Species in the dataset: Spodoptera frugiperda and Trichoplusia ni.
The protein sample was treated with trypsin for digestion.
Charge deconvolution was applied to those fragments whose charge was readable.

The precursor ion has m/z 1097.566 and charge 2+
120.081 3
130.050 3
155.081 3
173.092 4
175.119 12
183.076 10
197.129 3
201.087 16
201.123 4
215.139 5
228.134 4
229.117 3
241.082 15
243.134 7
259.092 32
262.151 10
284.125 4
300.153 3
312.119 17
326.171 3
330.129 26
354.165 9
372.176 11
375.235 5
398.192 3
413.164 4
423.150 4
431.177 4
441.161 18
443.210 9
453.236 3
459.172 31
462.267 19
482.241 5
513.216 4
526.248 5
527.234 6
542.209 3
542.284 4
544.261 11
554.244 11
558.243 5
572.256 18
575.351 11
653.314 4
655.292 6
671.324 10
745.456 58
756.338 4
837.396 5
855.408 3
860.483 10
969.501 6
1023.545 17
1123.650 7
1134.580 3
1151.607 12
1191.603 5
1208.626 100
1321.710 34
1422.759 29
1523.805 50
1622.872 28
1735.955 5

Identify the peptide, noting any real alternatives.
EAEEIVTTIGQYDGIISLSR
Conf.: very strong, 99%
Runners-up: none found

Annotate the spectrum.
a2 = 173.092, y1 = 175.119, b2-H2O = 183.076, TI-H2O internal = 197.129, b2 = 201.087, VT internal = 201.123, TI internal = 215.139, EE-H2O internal = 241.082, EI internal = 243.134, EE internal = 259.092, y2 = 262.151, b3-H2O = 312.119, b3 = 330.129, EEI-H2O internal = 354.165, EEI internal = 372.176, y3 = 375.235, a4 = 431.177, b4-H2O = 441.161, b4 = 459.172, y4 = 462.267, a5 = 544.261, b5-H2O = 554.244, b5 = 572.256, y5 = 575.351, b6-H2O = 653.314, b6 = 671.324, y7 = 745.456, b8-H2O = 855.408, y8 = 860.483, y9 = 1023.545, y10-NH3 = 1134.580, y10 = 1151.607, y11-NH3 = 1191.603, y11 = 1208.626, y12 = 1321.710, y13 = 1422.759, y14 = 1523.805, y15 = 1622.872, y16 = 1735.955

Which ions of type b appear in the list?
b2, b3, b4, b5 and b6.

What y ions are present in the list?
y1, y2, y3, y4, y5, y7, y8, y9, y10, y11, y12, y13, y14, y15 and y16.

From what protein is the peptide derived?
Polynucleotide 5'-hydroxyl-kinase NOL9 (SFRICE_003399, A0A2H1W1H9, Spodoptera frugiperda), residues 479 to 498 (not unique: other genes encoding it, 1).

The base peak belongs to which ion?
You are looking at y11 at m/z 1208.626, which corresponds to the last 11 residues (GQYDGIISLSR), charge 1+.